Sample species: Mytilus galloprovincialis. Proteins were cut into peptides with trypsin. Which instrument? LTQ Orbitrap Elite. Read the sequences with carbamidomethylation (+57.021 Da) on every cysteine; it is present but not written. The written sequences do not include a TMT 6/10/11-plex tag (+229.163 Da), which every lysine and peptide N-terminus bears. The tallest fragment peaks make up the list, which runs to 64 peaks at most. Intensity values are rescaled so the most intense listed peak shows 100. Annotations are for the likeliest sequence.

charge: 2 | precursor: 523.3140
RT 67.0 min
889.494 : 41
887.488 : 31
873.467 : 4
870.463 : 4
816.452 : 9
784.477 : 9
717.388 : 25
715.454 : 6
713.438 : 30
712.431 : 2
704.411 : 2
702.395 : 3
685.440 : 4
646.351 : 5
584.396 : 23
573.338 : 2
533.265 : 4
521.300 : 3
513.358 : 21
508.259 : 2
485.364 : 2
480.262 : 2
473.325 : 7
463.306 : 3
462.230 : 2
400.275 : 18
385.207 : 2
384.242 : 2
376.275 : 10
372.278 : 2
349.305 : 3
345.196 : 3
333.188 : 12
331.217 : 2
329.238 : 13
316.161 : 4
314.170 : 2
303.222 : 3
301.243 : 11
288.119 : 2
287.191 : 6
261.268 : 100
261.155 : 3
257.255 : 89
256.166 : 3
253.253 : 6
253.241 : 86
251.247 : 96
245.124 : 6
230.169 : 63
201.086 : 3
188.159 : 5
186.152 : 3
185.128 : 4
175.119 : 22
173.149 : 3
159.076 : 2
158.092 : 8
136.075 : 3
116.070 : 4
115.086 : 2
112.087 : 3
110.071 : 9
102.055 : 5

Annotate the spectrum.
[(175.119, "y1 +R"), (333.188, "y3 +AS"), (462.230, "y4 +E"), (533.265, "y5 +A"), (646.351, "y6 +L"), (717.388, "y7 +A"), (329.238, "b1 +V"), (400.275, "b2 +A"), (513.358, "b3 +L"), (584.396, "b4 +A"), (713.438, "b5 +E"), (784.477, "b6 +A"), (158.092, "y1-NH3"), (245.124, "y2-NH3"), (316.161, "y3-NH3"), (301.243, "a1"), (372.278, "a2"), (485.364, "a3"), (685.440, "a5"), (256.166, "int(ALA)"), (288.119, "int(EAS)"), (314.170, "int(LAE)"), (385.207, "int(ALAE)"), (102.055, "imm. E"), (112.087, "imm. R-NH3"), (230.169, "whole tag")]

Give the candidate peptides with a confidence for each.
1) VALAEASR | 99%

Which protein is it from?
Tripeptidyl-peptidase 2 (MGAL_10B047648, A0A8B6H8W7), residues 143 to 150.